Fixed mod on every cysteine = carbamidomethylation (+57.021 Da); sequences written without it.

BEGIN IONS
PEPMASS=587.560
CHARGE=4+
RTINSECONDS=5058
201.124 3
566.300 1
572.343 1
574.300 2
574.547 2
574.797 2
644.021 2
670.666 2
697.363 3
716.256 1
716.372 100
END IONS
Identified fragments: 644.02 y16^3+; 697.36 y17^3+; 716.37 y18^3+; 201.12 b2
Candidate: SIGCDRPINYRTEPVETVLK (prob. 60%)
Observed mass: 2346.211 Da

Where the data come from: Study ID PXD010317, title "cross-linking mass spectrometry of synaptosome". Biological source: Mus musculus. The sample: run type: fraction series; strain: C57BL/6; material: cerebellum; extract: synaptosome fraction; treatment: DSSO cross-linking; fraction: SCX fraction 18. The protease here was trypsin. Acquisition details: instrument LTQ Orbitrap Elite, fragmentation CID.